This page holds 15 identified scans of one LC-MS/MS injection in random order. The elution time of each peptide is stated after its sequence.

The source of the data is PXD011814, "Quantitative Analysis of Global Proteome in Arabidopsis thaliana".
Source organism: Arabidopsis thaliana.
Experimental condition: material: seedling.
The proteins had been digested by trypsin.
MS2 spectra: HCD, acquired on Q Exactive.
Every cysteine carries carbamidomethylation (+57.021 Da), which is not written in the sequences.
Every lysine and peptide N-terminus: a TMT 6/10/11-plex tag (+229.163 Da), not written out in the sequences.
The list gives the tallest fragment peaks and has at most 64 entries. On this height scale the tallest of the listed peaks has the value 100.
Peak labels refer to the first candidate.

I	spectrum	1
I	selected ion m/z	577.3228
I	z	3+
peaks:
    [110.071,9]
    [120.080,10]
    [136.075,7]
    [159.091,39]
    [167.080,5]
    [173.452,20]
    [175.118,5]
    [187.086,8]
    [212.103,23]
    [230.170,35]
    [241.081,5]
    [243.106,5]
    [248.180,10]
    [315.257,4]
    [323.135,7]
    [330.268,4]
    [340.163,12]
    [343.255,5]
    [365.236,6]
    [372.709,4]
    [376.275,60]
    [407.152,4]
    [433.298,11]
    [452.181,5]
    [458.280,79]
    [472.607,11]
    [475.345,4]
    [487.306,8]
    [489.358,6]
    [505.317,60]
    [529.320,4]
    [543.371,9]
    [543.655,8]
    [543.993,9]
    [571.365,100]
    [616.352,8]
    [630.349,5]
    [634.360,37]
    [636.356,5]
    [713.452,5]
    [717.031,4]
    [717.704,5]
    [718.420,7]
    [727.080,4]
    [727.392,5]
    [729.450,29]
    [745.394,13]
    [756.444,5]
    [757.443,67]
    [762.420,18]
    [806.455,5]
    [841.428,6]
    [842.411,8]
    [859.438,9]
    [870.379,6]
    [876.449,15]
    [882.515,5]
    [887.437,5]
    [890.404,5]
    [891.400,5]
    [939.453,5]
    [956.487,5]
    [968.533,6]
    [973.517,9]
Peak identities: 571.37 = b3, 458.28 = b2, 757.44 = b4, 376.28 = y1, 505.32 = y2, 159.09 = imm(W), 634.36 = y3, 230.17 = tag ion, 729.45 = a4, 212.10 = internal-PN, 762.42 = y4, 745.39 = y4-NH3, 340.16 = internal-PNQ, 543.37 = a3, 973.52 = y6, 859.44 = y5-NH3, 487.31 = y2-H2O, 616.35 = y3-H2O, 968.53 = b6, 956.49 = y6-NH3, 343.26 = b1, 243.11 = internal-NQ, 372.71 = y4-H2O++, 315.26 = a1
Putative IDs:
#1 IDLWPNQEEK - high
Eluted at 29.9 min

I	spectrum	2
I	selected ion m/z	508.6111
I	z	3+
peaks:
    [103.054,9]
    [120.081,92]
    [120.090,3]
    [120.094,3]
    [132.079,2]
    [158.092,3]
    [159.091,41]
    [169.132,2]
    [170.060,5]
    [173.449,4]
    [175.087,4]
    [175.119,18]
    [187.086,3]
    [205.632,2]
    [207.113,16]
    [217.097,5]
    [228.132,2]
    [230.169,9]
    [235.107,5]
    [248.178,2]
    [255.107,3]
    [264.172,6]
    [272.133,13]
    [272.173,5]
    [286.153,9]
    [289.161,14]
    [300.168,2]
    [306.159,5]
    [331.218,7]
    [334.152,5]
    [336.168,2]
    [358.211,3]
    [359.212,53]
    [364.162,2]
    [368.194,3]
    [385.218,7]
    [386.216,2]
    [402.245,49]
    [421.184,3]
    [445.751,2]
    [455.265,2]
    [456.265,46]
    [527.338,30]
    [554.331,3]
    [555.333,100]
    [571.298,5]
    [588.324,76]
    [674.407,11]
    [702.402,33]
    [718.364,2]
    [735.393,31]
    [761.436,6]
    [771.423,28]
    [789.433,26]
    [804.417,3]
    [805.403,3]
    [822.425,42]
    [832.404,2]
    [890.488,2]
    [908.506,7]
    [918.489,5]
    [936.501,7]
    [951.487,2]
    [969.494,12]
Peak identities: 555.33 = b3, 120.08 = imm(F), 588.32 = y4, 359.21 = b1, 402.25 = y3, 456.27 = b2, 822.43 = y6, 159.09 = imm(W), 702.40 = b4, 735.39 = y5, 527.34 = a3, 771.42 = b5-H2O, 789.43 = b5, 175.12 = y1, 207.11 = internal-FS-CO, 289.16 = y2, 272.13 = y2-NH3, 969.49 = y7, 674.41 = a4, 230.17 = tag ion, 286.15 = y4-NH3++, 936.50 = b6, 331.22 = a1, 385.22 = y3-NH3, 908.51 = a6, 761.44 = a5, 217.10 = internal-FS-H2O, 571.30 = y4-NH3, 334.15 = internal-FW, 306.16 = internal-FW-CO, 272.17 = internal-WL-CO, 235.11 = internal-FS, 918.49 = b6-H2O, 804.42 = y6-H2O, 421.18 = internal-SFW, 805.40 = y6-NH3, 158.09 = y1-NH3, 951.49 = y7-H2O, 228.13 = internal-LN, 300.17 = internal-WL, 718.36 = y5-NH3
Putative IDs:
#1 EPVFSFWLNR - high
Eluted at 34.8 min

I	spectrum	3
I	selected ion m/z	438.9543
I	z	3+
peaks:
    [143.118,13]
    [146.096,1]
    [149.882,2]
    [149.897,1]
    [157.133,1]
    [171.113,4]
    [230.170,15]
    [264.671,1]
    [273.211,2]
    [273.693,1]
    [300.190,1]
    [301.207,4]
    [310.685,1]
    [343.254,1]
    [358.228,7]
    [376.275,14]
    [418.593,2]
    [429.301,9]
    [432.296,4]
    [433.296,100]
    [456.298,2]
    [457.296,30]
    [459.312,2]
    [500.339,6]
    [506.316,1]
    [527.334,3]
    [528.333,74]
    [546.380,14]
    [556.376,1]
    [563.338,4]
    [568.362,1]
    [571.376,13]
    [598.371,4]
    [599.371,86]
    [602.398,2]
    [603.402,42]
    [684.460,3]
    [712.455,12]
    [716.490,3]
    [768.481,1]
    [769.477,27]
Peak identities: 433.30 = y2, 599.37 = b5, 528.33 = b4, 603.40 = y4, 457.30 = b3, 769.48 = b7, 230.17 = tag ion, 546.38 = y3, 376.28 = y1, 143.12 = internal-VA-CO, 571.38 = a5, 712.46 = b6, 429.30 = a3, 358.23 = b2, 500.34 = a4, 171.11 = internal-VA, 301.21 = b1, 684.46 = a6, 716.49 = y5, 273.21 = a1, 273.69 = y3++
Putative IDs:
#1 AGVAALGLGK - high
Eluted at 25.5 min

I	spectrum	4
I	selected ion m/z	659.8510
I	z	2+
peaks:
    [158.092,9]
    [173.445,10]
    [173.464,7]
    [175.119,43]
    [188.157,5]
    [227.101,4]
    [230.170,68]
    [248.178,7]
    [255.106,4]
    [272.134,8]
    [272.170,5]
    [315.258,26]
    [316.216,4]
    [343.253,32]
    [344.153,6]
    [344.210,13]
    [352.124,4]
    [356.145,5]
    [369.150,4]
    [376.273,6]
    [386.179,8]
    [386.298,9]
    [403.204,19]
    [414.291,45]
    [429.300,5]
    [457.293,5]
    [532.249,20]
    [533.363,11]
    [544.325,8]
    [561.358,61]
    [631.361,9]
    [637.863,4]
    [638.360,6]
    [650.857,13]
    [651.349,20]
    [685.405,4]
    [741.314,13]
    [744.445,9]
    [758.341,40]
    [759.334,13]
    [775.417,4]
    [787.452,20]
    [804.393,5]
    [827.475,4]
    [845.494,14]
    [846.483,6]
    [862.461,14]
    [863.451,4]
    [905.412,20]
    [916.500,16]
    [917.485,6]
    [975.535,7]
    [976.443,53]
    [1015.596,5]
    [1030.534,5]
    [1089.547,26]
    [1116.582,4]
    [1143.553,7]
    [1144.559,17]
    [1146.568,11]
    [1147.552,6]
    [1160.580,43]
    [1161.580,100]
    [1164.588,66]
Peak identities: 230.17 = tag ion, 561.36 = b3, 976.44 = y8, 414.29 = b2, 175.12 = y1, 758.34 = y6, 343.25 = b1, 315.26 = a1, 905.41 = y7, 532.25 = y4, 787.45 = b5, 403.20 = y3, 916.50 = b6, 741.31 = y6-NH3, 533.36 = a3, 386.30 = a2, 158.09 = y1-NH3, 386.18 = y3-NH3, 272.13 = y2-NH3, 1030.53 = b7, 356.15 = internal-PEE, 227.10 = internal-PE
Putative IDs:
#1 LAFPEENNR - high
Eluted at 22.8 min

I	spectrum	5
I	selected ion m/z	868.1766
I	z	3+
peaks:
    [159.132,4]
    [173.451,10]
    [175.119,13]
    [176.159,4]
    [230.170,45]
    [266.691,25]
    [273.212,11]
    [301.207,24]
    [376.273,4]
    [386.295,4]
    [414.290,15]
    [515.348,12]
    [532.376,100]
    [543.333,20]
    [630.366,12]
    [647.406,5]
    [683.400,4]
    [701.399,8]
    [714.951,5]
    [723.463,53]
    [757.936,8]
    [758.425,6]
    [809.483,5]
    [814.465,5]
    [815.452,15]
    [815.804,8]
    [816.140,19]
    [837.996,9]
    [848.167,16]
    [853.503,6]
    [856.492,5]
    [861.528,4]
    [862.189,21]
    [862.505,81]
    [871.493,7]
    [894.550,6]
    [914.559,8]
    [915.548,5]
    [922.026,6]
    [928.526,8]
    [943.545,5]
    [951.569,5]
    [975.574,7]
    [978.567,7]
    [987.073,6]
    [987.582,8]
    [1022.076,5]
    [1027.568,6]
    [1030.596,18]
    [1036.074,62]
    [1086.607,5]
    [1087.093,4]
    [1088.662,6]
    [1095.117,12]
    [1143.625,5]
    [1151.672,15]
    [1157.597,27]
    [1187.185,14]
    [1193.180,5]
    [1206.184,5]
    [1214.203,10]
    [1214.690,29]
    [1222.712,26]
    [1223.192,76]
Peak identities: 532.38 = y2, 862.51 = precursor-NH3+++, 1036.07 = b16++, 723.46 = y8++, 230.17 = tag ion, 1214.69 = b17++, 1157.60 = b10, 266.69 = y2++, 301.21 = b1, 543.33 = b3, 1030.60 = y15++, 414.29 = b2, 1151.67 = y17++, 815.45 = b6, 175.12 = y1, 630.37 = b4, 1095.12 = y16++, 273.21 = a1, 838.00 = y11++, 928.53 = b7, 987.58 = y14++ M+1, 701.40 = b5, 757.94 = b11++, 975.57 = y6, 978.57 = b15++, 871.49 = b13++, 894.55 = y12++, 987.07 = y14++, 1088.66 = y7, 1027.57 = b16-NH3++, 922.03 = b14++, 647.41 = y3, 1206.18 = b17-NH3++, 951.57 = y13++, 814.47 = b12++, 1022.08 = y15-NH3++, 714.95 = y8-NH3++, 1086.61 = y16-NH3++, 809.48 = y10++, 386.30 = a2, 861.53 = y5, 683.40 = b5-H2O
Putative IDs:
#1 ALESANLGGDKLNTIDKR - high
Eluted at 22.7 min

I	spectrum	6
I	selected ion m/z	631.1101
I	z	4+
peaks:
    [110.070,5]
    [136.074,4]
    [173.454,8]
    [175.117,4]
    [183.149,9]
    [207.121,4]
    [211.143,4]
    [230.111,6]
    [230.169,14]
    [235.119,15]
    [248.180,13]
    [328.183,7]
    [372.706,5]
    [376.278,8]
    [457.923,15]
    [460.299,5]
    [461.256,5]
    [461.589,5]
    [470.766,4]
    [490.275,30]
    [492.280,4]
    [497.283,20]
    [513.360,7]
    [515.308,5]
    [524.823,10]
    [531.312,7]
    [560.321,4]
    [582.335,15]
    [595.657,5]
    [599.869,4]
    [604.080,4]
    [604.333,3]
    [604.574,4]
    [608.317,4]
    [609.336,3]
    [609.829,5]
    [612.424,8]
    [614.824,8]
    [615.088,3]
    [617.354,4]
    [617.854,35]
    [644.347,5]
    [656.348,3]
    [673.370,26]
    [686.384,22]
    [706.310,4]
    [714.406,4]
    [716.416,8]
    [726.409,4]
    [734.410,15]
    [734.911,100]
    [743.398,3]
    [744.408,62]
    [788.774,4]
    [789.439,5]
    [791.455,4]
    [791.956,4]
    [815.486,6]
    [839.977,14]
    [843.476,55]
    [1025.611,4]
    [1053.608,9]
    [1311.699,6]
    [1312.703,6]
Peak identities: 734.91 = y9++, 744.41 = b6, 843.48 = b7, 617.85 = y7++, 490.28 = y9+++, 673.37 = b5, 686.38 = y8++, 582.34 = y6++, 457.92 = y8+++, 235.12 = internal-PH, 839.98 = y11++, 230.17 = tag ion, 524.82 = y5++, 183.15 = internal-PI-CO, 1053.61 = b9, 376.28 = y1, 716.42 = a6, 815.49 = a7, 230.11 = internal-TGA, 110.07 = imm(H), 460.30 = y4++, 791.96 = y10++ M+1, 791.46 = y10++, 211.14 = internal-PI, 560.32 = y11+++, 1025.61 = a9, 609.34 = y7-NH3++
Putative IDs:
#1 EGVTGAVPIPHADEGKEK - high
Eluted at 19.8 min

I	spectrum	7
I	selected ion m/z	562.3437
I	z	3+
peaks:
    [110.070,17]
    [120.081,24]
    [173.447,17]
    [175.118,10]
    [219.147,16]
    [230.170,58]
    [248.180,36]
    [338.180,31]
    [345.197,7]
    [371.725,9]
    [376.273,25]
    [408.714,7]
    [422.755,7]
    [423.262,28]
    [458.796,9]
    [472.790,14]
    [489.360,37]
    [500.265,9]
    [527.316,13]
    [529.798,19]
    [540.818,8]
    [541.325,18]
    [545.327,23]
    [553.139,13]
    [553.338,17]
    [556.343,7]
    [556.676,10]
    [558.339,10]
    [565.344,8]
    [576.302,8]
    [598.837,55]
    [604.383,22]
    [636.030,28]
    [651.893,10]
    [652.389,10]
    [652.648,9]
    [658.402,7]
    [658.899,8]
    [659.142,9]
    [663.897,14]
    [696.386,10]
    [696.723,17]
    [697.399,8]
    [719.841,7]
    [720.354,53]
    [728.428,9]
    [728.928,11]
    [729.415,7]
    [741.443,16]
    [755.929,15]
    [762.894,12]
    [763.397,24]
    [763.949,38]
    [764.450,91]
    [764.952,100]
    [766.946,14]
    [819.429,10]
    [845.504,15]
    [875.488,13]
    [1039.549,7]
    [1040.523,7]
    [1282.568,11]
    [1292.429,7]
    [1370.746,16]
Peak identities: 230.17 = tag ion, 598.84 = b6++, 489.36 = y2, 423.26 = b3++, 376.27 = y1, 604.38 = y3, 541.33 = b5++, 110.07 = imm(H), 741.44 = y4, 845.50 = b3, 472.79 = b4++, 556.68 = precursor-NH3+++, 556.34 = precursor-H2O+++
Putative IDs:
#1 EKEVHDLK - high
Eluted at 15.4 min

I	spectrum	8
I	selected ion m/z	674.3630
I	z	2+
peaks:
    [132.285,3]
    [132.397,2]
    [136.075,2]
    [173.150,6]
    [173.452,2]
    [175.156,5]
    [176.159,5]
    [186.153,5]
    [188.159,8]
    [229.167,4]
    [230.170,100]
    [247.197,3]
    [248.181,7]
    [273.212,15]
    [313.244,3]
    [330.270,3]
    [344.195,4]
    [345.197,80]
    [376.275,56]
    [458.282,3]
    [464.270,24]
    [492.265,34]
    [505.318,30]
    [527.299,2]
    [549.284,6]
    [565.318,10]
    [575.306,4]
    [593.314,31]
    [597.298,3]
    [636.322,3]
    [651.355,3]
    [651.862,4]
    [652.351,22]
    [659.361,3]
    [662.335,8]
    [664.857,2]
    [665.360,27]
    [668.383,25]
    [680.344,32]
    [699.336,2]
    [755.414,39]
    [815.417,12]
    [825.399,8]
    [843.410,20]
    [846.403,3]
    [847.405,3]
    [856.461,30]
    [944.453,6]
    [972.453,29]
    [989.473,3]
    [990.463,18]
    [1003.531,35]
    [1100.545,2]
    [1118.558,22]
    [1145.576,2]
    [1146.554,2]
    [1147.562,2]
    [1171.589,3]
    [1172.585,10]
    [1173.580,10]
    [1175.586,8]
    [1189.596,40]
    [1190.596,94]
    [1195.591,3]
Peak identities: 230.17 = tag ion, 345.20 = b1, 376.28 = y1, 755.41 = y4, 1003.53 = y6, 492.27 = b2, 680.34 = b4, 593.31 = b3, 505.32 = y2, 856.46 = y5, 972.45 = b6, 665.36 = precursor-H2O++, 668.38 = y3, 464.27 = a2, 652.35 = a4, 843.41 = b5, 815.42 = a5, 565.32 = a3, 825.40 = b5-H2O, 662.34 = b4-H2O, 944.45 = a6, 575.31 = b3-H2O, 651.36 = y3-NH3, 136.08 = imm(Y)
Putative IDs:
#1 DFTSYEK - high
Eluted at 21.7 min

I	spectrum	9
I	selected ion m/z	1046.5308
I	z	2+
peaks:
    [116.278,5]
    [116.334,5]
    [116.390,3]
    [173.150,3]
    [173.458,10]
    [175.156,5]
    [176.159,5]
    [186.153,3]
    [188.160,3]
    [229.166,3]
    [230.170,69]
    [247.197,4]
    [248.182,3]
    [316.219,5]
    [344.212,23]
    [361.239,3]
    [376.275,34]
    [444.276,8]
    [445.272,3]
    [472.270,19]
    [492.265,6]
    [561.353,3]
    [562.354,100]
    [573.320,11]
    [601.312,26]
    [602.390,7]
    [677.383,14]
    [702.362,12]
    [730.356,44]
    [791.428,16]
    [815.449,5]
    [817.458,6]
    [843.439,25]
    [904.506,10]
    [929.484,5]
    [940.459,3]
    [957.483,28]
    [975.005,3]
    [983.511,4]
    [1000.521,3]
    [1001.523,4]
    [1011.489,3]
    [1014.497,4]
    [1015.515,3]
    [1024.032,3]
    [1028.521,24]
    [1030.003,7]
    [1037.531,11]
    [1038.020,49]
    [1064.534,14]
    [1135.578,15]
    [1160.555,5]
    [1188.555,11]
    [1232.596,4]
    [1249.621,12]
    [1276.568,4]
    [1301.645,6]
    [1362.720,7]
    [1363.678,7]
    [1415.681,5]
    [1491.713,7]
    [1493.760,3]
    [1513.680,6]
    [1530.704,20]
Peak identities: 562.35 = y2, 230.17 = tag ion, 1038.02 = precursor-NH3++, 730.36 = b4, 376.28 = y1, 957.48 = b6, 601.31 = b3, 843.44 = b5, 1028.52 = b7, 344.21 = b1, 1530.70 = b11, 472.27 = b2, 791.43 = y4, 1135.58 = y7, 677.38 = y3, 1064.53 = y6, 1249.62 = y8, 702.36 = a4, 1188.56 = b8, 573.32 = a3, 1037.53 = precursor-H2O++, 904.51 = y5, 444.28 = a2, 1362.72 = y9, 1513.68 = b11-NH3, 1301.65 = b9, 316.22 = a1, 815.45 = a5, 1160.56 = a8, 1415.68 = b10, 929.48 = a6, 1232.60 = y8-NH3, 1000.52 = a7, 1011.49 = b7-NH3, 940.46 = b6-NH3
Putative IDs:
#1 NQEELNACLNDWK - high
Eluted at 28.3 min

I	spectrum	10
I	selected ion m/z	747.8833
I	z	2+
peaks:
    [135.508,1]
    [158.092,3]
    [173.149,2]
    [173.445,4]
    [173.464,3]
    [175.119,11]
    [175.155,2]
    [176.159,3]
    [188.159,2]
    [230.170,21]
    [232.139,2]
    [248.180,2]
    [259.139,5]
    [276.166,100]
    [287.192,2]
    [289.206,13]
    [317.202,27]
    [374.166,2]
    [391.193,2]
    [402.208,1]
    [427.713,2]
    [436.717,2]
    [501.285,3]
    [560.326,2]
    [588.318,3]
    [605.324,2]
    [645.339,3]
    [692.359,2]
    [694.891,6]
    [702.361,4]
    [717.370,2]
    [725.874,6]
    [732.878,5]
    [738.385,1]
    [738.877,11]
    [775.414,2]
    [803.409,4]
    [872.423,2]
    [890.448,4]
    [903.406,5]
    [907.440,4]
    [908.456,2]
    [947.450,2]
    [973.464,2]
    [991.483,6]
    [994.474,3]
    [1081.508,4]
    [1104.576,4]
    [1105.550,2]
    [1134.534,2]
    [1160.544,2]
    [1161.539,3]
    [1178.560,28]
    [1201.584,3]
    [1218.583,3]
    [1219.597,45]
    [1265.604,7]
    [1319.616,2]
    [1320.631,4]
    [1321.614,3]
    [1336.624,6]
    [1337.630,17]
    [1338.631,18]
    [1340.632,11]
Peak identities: 276.17 = y2, 1219.60 = b11, 1178.56 = y12, 317.20 = b1, 230.17 = tag ion, 289.21 = a1, 738.88 = precursor-H2O++, 175.12 = y1, 991.48 = b9, 259.14 = y2-NH3, 1104.58 = b10, 803.41 = b7, 1081.51 = y11, 907.44 = y9, 890.45 = b8, 702.36 = b6, 1201.58 = b11-H2O, 994.47 = y10, 501.29 = b3, 158.09 = y1-NH3, 588.32 = b4, 645.34 = b5, 1161.54 = y12-NH3, 391.19 = y3, 1160.54 = y12-H2O, 374.17 = y3-NH3, 560.33 = a4, 775.41 = a7, 872.42 = b8-H2O, 605.32 = y5, 692.36 = y6
Putative IDs:
#1 SPSSGGTSTLDTR - high
Eluted at 13.5 min

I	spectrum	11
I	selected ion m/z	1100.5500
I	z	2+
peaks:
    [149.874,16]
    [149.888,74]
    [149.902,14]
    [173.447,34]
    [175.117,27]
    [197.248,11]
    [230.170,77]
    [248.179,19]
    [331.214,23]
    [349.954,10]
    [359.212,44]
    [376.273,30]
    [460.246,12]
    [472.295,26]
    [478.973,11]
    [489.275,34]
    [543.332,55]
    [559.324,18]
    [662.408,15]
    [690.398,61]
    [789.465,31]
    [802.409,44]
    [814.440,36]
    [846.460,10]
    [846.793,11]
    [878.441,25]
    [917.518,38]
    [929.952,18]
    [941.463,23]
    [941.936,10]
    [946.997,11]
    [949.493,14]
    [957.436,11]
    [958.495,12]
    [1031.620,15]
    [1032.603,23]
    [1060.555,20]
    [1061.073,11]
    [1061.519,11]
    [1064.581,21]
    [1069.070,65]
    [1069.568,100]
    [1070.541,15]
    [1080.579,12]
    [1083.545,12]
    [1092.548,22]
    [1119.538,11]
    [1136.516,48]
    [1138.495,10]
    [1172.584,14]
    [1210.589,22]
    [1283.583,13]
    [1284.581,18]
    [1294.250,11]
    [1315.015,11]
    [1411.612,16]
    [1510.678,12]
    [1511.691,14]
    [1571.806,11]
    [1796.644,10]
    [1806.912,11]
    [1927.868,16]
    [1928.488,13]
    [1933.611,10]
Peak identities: 230.17 = tag ion, 690.40 = b4, 543.33 = b3, 1136.52 = y9, 359.21 = b1, 917.52 = b6, 489.28 = y4, 789.47 = b5, 175.12 = y1, 472.30 = b2, 331.21 = a1, 1064.58 = b7, 1284.58 = y10 M+1, 1411.61 = y11, 662.41 = a4, 1511.69 = y12 M+1, 1283.58 = y10, 1510.68 = y12
Putative IDs:
#1 EIAFVQFPQCFDNVTR - fairly high
Eluted at 33.5 min

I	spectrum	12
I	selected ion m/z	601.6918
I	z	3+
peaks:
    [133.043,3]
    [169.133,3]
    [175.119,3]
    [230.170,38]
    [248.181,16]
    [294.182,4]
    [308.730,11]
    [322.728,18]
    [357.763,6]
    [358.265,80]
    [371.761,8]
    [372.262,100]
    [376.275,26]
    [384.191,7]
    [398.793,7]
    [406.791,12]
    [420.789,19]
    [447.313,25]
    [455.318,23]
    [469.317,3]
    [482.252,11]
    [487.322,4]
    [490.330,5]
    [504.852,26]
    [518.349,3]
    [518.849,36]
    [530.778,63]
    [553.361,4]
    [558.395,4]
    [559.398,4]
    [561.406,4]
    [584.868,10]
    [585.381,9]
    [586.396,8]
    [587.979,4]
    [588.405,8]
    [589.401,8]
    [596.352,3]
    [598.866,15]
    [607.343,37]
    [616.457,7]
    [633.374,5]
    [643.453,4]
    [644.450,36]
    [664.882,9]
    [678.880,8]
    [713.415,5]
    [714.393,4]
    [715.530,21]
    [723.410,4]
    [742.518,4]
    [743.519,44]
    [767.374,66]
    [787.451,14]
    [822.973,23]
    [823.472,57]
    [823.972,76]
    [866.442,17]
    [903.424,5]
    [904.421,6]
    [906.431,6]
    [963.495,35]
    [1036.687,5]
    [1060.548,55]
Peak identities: 372.26 = b3++, 358.27 = y1-H2O, 767.37 = y4, 530.78 = y7++, 1060.55 = y7, 743.52 = b3, 230.17 = tag ion, 607.34 = y3, 518.85 = b6++, 644.45 = b2, 963.50 = y6, 376.28 = y1, 447.31 = y2, 715.53 = a3, 420.79 = b4++, 322.73 = b2++, 866.44 = y5, 598.87 = b7++, 482.25 = y6++, 678.88 = b8++, 616.46 = a2, 384.19 = y4++, 1036.69 = b6, 714.39 = b9++, 294.18 = internal-VPP, 133.04 = imm(C(cam)), 469.32 = b5++
Putative IDs:
#1 GKVPPVCCAK - high
Eluted at 17.4 min

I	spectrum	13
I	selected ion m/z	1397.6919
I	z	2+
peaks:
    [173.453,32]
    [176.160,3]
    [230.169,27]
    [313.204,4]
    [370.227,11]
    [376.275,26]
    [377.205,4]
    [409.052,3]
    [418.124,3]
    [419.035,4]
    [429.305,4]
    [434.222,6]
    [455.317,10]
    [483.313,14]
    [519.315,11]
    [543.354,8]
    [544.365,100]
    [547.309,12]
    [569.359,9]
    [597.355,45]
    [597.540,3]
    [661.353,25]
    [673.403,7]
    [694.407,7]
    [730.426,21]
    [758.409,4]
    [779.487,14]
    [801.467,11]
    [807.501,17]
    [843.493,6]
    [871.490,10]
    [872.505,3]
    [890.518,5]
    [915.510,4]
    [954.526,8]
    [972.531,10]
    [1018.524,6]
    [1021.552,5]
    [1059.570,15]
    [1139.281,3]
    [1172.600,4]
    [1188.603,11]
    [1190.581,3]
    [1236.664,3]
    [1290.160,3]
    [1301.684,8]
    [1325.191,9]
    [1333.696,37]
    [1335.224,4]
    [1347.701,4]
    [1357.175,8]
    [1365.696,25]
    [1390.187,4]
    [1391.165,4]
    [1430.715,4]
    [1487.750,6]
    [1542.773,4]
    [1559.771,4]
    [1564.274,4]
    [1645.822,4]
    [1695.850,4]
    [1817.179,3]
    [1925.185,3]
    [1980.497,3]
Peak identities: 544.37 = y3, 597.36 = b4-CH4SO, 230.17 = tag ion, 376.28 = y1, 661.35 = b4, 1365.70 = precursor-CH4SO++, 730.43 = y5, 1059.57 = y9, 483.31 = b3-CH4SO, 547.31 = b3, 370.23 = b2-CH4SO, 519.32 = a3, 801.47 = y6, 1188.60 = y10, 871.49 = b6, 972.53 = y8, 1301.68 = y11, 954.53 = y8-H2O, 673.40 = y4, 694.41 = b5-CH4SO, 843.49 = a6, 434.22 = b2, 1487.75 = y13, 1018.52 = b7, 915.51 = y7, 377.21 = b1, 1430.72 = y12, 758.41 = b5, 1645.82 = y15, 1172.60 = b9-CH4SO, 1542.77 = b13-CH4SO, 429.31 = y2-H2O
Putative IDs:
#1 M(ox)GINPIM(ox)MSAGELESGNAGEPAK - fairly high
Eluted at 28.0 min

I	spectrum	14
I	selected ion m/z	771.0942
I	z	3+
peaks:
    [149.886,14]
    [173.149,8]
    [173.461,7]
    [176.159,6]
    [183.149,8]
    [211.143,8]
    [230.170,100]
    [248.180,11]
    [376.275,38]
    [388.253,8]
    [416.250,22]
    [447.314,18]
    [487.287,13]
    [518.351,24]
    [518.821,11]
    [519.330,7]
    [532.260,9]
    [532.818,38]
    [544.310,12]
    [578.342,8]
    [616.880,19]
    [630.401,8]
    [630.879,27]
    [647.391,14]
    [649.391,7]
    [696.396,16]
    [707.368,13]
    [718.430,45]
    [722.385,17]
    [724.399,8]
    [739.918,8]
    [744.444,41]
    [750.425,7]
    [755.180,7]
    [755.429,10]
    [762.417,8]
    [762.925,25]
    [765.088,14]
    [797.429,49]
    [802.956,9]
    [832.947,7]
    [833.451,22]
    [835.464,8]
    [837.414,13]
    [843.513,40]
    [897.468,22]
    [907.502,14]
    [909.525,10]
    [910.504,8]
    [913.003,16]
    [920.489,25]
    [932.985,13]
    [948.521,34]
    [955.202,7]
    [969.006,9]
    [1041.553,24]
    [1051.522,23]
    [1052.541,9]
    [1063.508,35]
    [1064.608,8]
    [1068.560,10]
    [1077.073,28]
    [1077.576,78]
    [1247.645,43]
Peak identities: 230.17 = tag ion, 797.43 = b10++, 718.43 = y5, 1247.65 = y10, 376.28 = y1, 532.82 = b5++, 948.52 = y14++, 630.88 = b7++, 920.49 = y7, 518.35 = y3, 1051.52 = y8, 416.25 = b1, 833.45 = y6, 897.47 = b12++, 447.31 = y2, 696.40 = b8++, 913.00 = y13++, 647.39 = y4, 765.09 = precursor-H2O+++, 707.37 = b4, 932.99 = b13++, 487.29 = b2, 544.31 = b3, 802.96 = y11++, 388.25 = a1, 739.92 = b9++, 832.95 = b11++, 649.39 = internal-AGYK
Putative IDs:
#1 WAGYKPVMSDAEAAK - high
Eluted at 26.0 min

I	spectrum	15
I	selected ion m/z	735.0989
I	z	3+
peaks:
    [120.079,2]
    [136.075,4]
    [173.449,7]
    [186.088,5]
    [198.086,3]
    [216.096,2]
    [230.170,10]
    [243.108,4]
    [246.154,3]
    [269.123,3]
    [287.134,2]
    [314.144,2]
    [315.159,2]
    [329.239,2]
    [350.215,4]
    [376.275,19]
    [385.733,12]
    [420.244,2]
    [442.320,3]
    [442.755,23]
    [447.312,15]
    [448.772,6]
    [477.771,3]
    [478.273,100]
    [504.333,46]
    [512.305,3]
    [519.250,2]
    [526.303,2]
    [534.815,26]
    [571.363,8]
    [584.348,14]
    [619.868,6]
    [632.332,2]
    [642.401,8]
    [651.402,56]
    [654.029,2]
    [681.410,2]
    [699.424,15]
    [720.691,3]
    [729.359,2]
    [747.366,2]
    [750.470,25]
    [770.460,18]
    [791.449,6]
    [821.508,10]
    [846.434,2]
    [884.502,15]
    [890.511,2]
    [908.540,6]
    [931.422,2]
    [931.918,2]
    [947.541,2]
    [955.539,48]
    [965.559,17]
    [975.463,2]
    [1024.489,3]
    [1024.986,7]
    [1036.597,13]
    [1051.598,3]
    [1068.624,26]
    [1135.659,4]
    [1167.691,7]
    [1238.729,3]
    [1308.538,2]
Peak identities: 651.40 = y4, 955.54 = b8, 504.33 = y3, 1068.62 = b9, 750.47 = y5, 376.28 = y1, 770.46 = b6, 965.56 = y8, 699.42 = b5, 884.50 = b7, 447.31 = y2, 1036.60 = y9, 230.17 = tag ion, 821.51 = y6, 642.40 = b4, 571.36 = b3, 1167.69 = b10, 908.54 = y7, 186.09 = internal-AN, 1135.66 = y10, 243.11 = internal-GAN, 442.32 = b2, 1051.60 = b9-NH3, 198.09 = internal-AGS-H2O, 1238.73 = b11, 681.41 = b5-H2O, 120.08 = imm(F), 314.14 = internal-AGAN, 947.54 = y8-H2O, 287.13 = internal-AGSA, 329.24 = b1, 216.10 = internal-AGS
Putative IDs:
#1 VIEAGANALVAGSAVFGAK - high
Eluted at 34.0 min